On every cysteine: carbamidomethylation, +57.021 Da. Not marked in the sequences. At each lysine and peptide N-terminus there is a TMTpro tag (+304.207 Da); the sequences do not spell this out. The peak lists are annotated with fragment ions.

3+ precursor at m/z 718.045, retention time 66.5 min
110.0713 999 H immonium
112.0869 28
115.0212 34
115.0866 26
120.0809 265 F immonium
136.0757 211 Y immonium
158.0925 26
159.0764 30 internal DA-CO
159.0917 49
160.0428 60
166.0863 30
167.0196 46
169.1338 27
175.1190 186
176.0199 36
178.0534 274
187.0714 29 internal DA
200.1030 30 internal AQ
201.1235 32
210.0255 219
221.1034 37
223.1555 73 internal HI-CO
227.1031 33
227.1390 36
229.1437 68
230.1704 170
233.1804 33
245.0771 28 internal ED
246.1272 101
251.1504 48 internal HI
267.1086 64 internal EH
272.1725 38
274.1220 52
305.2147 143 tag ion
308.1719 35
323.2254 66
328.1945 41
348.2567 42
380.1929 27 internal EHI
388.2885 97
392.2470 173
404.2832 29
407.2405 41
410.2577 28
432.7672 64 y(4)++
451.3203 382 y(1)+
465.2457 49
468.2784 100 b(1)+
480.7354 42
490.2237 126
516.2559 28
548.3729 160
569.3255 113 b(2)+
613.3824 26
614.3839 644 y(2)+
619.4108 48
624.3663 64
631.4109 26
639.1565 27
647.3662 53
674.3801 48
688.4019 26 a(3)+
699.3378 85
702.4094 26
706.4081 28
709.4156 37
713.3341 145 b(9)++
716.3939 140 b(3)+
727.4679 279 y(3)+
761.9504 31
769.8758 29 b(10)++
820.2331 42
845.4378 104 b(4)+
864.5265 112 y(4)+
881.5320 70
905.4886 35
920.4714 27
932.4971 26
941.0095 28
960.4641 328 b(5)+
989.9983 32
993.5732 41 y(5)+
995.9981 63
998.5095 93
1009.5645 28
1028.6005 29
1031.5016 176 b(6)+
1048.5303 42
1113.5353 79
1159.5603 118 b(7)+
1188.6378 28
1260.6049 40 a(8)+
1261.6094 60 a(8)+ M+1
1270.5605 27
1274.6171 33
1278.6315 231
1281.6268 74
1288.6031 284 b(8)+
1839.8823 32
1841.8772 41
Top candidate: YTFEDAQEHIYK
ID confidence: firm
Modifications: only the fixed ones
Formula: C87[13C]14H148N18[15N]4O29
Monoisotopic mass: 2151.1134 Da
Intensity explained: 55%
Bonds covered: 11 of 11
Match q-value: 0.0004
Residues whose order the peaks leave open: none

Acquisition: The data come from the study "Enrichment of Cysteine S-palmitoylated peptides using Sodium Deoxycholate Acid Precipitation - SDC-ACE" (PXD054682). Species in the dataset: Acyrthosiphon pisum and Mus musculus. Recorded for this sample: material: tissue membrane protein fraction (pooled TMT mix of six tissues); tmt channels: kidney, heart, brain, liver, brown adipose tissue, white adipose tissue (2 replicates each), tissue mixture; extract: SDC-ACE enriched de-palmitoylated peptides; method: TMTpro labelling, high pH RP fractionation, Orbitrap Exploris 480, HCD; fraction: high pH fraction 04. Protease for the digest: trypsin. Peptide fragmentation: HCD.